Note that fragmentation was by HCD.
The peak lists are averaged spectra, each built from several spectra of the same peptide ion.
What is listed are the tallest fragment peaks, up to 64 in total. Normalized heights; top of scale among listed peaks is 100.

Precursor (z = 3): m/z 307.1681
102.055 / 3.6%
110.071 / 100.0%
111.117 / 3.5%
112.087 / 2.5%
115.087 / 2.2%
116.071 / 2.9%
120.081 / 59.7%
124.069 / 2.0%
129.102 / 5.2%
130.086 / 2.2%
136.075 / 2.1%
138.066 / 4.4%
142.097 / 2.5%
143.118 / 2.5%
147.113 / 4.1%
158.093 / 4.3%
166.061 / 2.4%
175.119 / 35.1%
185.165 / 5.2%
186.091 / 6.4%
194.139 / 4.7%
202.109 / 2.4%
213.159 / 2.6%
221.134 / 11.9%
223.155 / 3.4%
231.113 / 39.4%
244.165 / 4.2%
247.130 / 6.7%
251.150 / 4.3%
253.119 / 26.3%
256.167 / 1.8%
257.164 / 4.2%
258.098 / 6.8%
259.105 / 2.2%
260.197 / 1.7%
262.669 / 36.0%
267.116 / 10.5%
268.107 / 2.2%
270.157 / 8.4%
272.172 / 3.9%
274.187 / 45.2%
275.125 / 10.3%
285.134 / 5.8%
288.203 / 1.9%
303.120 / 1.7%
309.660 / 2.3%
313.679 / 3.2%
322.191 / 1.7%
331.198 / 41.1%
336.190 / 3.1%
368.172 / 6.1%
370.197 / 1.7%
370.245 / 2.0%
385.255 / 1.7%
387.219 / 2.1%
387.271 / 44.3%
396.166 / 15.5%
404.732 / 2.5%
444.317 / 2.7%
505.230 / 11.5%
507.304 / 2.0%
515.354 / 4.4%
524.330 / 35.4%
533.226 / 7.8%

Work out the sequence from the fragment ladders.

Precursor at m/z 307.1681 and 3+, hence neutral mass 918.482 Da.

y ions in order from the C-terminus, measured from water plus a proton (19.018):
y1 175.119: +156.101 = R
y2 274.187: +99.068 = V
y3 387.271: +113.084 = L/I
y4 524.330: +137.059 = H
End of the y ladder to MH+: 395.16 = a gap (residues unknown)

Take a proton (1.007) as the start and read the b series from the N-terminus:
b2 259.105: +258.098 = perhaps E + E
b3 396.166: +137.061 = H
b4 533.226: +137.060 = H
Whole peptide (MH+, less water) minus the last b ion: 368.25 = a gap (residues unknown)

These singly charged ions give only part of the sequence: <258.098>HHLVR. Any L could be I.

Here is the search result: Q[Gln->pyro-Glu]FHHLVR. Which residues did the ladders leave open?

258.098 Da is Q[Gln->pyro-Glu]F, whose residues add up to 258.100.
Calculated mass 918.482 Da; observed 918.482 Da.

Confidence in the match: 99%
Explained peaks:
mz,ion
110.071,imm. H
112.087,imm. R-NH3
120.081,imm. F
158.093,y1-NH3
175.119,y1
185.165,int(LV-CO)
194.139,y3++
213.159,int(LV)
221.134,y5+++
223.155,int(HL-CO)
231.113,a2
247.130,int(HH-CO)
251.150,int(HL)
257.164,y2-NH3
259.105,b2
262.669,y4++
267.116,b4++
270.157,y6+++
274.187,y2
275.125,int(HH)
285.134,int(FH)
331.198,y5++
368.172,a3
370.245,y3-NH3
387.271,y3
396.166,b3
404.732,y6++
505.230,a4
507.304,y4-NH3
524.330,y4
533.226,b4